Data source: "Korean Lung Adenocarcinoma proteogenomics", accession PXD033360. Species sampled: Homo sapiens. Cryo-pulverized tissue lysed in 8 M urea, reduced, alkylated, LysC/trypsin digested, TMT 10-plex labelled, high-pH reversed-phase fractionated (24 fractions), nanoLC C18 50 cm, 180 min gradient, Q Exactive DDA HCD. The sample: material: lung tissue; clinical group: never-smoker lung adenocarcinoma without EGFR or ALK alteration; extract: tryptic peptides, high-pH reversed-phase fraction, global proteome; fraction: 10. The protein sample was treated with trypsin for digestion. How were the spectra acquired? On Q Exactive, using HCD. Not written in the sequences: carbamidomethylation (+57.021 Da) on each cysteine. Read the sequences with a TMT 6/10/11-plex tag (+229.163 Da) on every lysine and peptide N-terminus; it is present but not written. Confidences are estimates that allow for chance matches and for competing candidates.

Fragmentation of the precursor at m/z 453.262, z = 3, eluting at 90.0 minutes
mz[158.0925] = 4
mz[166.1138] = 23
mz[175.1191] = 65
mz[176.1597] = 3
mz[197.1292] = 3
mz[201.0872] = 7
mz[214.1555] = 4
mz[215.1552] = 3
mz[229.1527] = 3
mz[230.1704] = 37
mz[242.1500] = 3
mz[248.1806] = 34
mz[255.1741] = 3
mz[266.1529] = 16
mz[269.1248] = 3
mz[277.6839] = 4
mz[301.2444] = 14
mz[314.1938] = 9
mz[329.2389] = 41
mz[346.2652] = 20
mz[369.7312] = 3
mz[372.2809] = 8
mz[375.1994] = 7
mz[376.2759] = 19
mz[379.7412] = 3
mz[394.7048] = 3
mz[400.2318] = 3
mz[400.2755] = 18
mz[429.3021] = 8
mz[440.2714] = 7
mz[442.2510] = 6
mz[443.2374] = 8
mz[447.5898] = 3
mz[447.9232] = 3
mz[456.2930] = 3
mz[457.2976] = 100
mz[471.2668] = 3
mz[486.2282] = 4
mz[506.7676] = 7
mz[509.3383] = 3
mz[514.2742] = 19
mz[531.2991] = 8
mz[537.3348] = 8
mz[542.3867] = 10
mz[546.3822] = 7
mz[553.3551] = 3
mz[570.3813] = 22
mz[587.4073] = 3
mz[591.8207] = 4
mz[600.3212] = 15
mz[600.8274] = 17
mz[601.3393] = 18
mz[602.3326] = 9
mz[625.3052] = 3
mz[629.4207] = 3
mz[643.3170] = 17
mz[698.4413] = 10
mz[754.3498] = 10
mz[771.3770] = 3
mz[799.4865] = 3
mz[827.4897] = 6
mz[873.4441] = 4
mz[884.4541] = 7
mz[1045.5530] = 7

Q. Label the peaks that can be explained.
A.
mz,ion
457.2976,b2+
175.1191,y1+
329.2389,b1+
230.1704,whole tag
166.1138,y2++
570.3813,b3+
514.2742,y4-NH3+
643.3170,y5-NH3+
266.1529,y4++
301.2444,a1+
542.3867,a3+
698.4413,b4+
314.1938,y2-NH3+
443.2374,y3-NH3+
429.3021,a2+
531.2991,y4+
440.2714,b2-NH3+
884.4541,y7-NH3+
506.7676,y8-NH3++
201.0872,int EA
442.2510,y3-H2O+
827.4897,b5+
158.0925,y1-NH3+
214.1555,int QL-CO
486.2282,int EAER
553.3551,b3-NH3+
394.7048,y6++
771.3770,y6-NH3+
242.1500,int QL
447.9232,precursor-NH3+++ isotope
447.5898,precursor-NH3+++
799.4865,a5+

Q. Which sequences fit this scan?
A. VQLQEAERR
Est. probability: 0.99
Alternatives: nothing close

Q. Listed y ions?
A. y1, y2, y4 and y6.

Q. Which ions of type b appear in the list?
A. b1, b2, b3, b4 and b5.

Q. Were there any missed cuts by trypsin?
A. 1 left uncut: after R8.